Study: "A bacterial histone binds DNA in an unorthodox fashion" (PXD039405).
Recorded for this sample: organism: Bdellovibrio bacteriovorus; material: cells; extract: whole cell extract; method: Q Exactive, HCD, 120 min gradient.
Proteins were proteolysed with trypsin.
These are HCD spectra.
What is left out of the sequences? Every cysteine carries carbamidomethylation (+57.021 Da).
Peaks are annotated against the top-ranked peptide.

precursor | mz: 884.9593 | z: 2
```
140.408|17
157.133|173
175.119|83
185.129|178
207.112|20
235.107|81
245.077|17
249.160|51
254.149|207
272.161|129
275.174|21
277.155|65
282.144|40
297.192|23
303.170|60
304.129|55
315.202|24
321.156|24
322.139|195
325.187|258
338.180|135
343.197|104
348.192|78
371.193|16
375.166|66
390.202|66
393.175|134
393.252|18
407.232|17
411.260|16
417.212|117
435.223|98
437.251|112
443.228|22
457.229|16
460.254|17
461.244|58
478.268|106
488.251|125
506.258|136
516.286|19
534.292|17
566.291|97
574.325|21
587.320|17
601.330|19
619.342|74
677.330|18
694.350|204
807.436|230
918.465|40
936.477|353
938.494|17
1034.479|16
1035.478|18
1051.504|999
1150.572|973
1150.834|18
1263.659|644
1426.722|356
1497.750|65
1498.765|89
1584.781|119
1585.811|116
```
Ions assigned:
175.12 → y1 +R
338.18 → y2 +Y
437.25 → y3 +V
566.29 → y4 +E
694.35 → y5 +Q
807.44 → y6 +I
936.48 → y7 +E
1051.50 → y8 +D
1150.57 → y9 +V
1263.66 → y10 +L
1426.72 → y11 +Y
1497.75 → y12 +A
1584.78 → y13 +S
185.13 → b2 +AL
272.16 → b3 +S
343.20 → b4 +A
506.26 → b5 +Y
619.34 → b6 +L
321.16 → y2-NH3
677.33 → y5-NH3
918.47 → y7-H2O
1034.48 → y8-NH3
254.15 → b3-H2O
325.19 → b4-H2O
488.25 → b5-H2O
601.33 → b6-H2O
157.13 → a2
315.20 → a4
478.27 → a5
207.11 → int AY-CO
235.11 → int AY
245.08 → int DE
249.16 → int YL-CO
277.16 → int YL
304.13 → int SAY-H2O
322.14 → int SAY
348.19 → int AYL
371.19 → int EIQ
435.22 → int LSAY
457.23 → int LVDE
1035.48 → y8-NH3 13C
1498.77 → y12 13C
Interpretation: ALSAYLVDEIQEVYR (0.99)
Elemental formula: C80H125N19O26 | Theoretical neutral mass: 1767.9043 Da | Precursor mass error: -0.2 ppm | Matched intensity: 88% | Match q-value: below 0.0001 | Protein match: DNA-directed RNA polymerase subunit beta' (rpoC, Q6MJ10) | Residues: 1208-1222 | Species: Bdellovibrio bacteriovorus